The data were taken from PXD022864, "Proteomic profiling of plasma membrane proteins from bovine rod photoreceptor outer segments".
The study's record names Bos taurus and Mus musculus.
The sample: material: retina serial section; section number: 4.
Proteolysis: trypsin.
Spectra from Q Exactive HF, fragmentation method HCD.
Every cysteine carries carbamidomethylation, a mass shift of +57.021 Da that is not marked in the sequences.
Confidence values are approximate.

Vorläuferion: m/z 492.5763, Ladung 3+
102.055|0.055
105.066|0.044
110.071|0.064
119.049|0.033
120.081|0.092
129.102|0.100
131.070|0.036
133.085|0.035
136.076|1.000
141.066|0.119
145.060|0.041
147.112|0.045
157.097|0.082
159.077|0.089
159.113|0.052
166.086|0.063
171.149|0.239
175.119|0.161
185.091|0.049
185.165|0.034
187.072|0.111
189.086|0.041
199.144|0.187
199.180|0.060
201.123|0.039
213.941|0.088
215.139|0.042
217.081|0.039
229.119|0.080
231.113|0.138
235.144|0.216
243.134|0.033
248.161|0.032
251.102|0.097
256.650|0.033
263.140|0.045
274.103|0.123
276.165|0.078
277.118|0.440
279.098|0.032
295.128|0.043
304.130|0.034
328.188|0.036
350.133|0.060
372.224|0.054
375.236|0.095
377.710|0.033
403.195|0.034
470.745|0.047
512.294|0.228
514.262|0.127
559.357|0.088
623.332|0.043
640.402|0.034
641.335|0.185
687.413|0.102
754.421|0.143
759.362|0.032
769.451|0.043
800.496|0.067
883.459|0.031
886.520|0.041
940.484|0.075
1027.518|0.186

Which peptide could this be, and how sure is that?
ADYVSGELEHVTR
ID confidence: 0.99

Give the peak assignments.
102.055 is immonium E, 110.071 is immonium H, 136.076 is immonium Y, 145.060 is internal SG, 159.077 is a2+, 175.119 is y1+, 187.072 is b2+, 201.123 is internal VT, 215.139 is internal EL-CO, 235.144 is internal YV-CO, 243.134 is internal EL, 251.102 is internal DY-CO, 256.650 is y4++, 263.140 is internal YV, 274.103 is internal SGE, 276.165 is y2+, 279.098 is internal DY, 350.133 is b3+, 375.236 is y3+, 377.710 is y6++, 470.745 is y8++, 512.294 is y4+, 514.262 is y9++, 623.332 is y5-H2O+, 641.335 is y5+, 754.421 is y6+, 883.459 is y7+, 940.484 is y8+, 1027.518 is y9+

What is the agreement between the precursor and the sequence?
The computed m/z is 492.5757; the error is therefore +1.3 ppm.